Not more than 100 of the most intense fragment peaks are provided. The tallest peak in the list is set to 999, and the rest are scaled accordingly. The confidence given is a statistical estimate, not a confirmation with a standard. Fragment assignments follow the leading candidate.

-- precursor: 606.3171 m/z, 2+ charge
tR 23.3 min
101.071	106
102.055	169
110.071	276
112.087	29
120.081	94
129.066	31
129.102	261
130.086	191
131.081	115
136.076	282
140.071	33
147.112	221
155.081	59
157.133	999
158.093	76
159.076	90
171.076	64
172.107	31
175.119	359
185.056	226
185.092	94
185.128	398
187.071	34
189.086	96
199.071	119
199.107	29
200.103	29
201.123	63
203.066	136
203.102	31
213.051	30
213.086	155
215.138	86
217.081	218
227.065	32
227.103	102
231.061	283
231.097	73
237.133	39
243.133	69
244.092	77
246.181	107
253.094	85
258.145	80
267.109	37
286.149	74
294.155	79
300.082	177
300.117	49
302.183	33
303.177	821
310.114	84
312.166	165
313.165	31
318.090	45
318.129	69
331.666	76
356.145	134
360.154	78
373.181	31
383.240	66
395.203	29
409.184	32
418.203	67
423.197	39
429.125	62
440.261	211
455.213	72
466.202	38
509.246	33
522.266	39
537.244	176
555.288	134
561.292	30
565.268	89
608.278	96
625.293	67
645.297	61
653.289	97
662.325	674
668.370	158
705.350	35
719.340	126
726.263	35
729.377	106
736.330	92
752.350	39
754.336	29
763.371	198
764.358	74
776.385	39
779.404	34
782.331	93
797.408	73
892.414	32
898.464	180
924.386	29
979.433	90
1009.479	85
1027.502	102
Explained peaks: 147.11 y_1 | 246.18 y_2 | 383.24 y_3 | 440.26 y_4 | 555.29 y_5 | 668.37 y_6 | 797.41 y_7 | 898.46 y_8 | 1027.50 y_9 | 185.13 b_2 | 129.10 y_1-H2O | 130.09 y_1-NH3 | 779.40 y_7-H2O | 157.13 a_2 | 294.16 internal GHV | 310.11 internal N[Deamidated]GH | 409.18 internal N[Deamidated]GHV | 423.20 internal LN[Deamidated]GH | 102.06 imm(E) | 110.07 imm(H)
Match: ALETELN[Deamidated]GHVK (0.99)
PTMs: deamidation on N7
Elemental formula: C52H86N14O19
Mass error: +0.2 ppm
Explained intensity: 32%
Cleavages seen: 9 of 10
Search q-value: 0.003
Protein match: Annexin (PHATR_44109, B5Y5D4)
Species: Phaeodactylum tricornutum

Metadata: Origin (species): Phaeodactylum tricornutum. The study provides a reference proteome of the model diatom Phaeodactylum tricornutum under nitrogen shortage. Cells were grown for 7 days in triplicate flasks in nitrogen-rich (10N10P) or nitrate-free (00N10P) artificial seawater medium, and proteomes were compared by label-free quantitative proteomics. Cleaved with trypsin. Recorded with HCD fragmentation (instrument: Q Exactive HF).